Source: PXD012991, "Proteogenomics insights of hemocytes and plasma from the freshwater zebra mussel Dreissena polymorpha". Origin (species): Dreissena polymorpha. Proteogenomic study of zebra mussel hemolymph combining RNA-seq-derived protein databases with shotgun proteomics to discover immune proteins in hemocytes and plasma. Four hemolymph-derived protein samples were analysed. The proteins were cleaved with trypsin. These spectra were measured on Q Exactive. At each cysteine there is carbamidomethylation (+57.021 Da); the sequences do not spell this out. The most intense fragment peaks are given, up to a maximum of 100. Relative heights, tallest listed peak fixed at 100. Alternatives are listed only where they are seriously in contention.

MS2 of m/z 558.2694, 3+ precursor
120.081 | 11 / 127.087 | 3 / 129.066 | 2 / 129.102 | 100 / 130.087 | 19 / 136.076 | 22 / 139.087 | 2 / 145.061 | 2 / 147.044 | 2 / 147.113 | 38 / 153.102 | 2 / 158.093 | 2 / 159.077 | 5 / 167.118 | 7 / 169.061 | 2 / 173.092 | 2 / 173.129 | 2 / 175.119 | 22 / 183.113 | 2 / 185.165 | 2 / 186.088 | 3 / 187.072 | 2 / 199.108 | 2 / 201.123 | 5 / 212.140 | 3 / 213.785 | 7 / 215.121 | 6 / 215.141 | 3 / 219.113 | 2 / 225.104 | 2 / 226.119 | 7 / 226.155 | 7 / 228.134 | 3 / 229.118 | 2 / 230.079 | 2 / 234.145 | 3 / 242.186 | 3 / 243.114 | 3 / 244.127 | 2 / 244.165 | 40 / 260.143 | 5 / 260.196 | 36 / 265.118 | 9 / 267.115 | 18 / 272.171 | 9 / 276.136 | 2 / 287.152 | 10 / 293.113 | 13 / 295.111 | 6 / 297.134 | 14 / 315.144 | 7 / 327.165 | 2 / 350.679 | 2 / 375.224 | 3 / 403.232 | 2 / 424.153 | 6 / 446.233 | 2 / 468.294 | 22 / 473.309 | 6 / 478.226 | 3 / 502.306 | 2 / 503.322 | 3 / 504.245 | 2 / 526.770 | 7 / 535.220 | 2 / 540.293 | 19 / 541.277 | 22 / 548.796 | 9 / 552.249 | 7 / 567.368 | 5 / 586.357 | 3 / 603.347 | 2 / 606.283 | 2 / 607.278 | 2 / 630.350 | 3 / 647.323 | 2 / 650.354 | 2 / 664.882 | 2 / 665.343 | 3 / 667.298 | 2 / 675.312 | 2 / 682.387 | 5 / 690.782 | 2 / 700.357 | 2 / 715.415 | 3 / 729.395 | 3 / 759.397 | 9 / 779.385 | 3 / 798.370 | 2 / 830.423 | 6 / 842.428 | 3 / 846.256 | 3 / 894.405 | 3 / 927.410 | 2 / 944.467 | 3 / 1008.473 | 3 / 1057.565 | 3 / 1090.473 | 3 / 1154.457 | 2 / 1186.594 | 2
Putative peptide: KMYELNDEM(+15.99)KDIK (near certain, 99%)
Formula: C71H117N17O25S2 | Theoretical neutral mass: 1671.7848 Da | Error: +0.9 ppm | Backbone bonds with an ion: 10 of 12 | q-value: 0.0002 | Source protein: succinate dehydrogenase (DPMN_021450, A0A9D4NM66) | Position in protein: 131-143 | Protein's organism: Dreissena polymorpha | Observed mass: 1671.786 Da
Ions assigned:
129.102: y1-H2O
130.087: y1-NH3
136.076: Imm-Y
147.113: y1
242.186: y2-H2O
243.114: b2-NH3
260.143: b2
260.196: y2
375.224: y3
424.153: internal-MYE
503.322: y4
535.220: b4-NH3
552.249: b4
586.357: y5-CH4SO
647.323: b5-H2O
650.354: y5
665.343: b5
779.385: b6
830.423: y7-CH4SO
894.405: b7
944.467: y8-CH4SO
1008.473: y8
1186.594: y10-CH4SO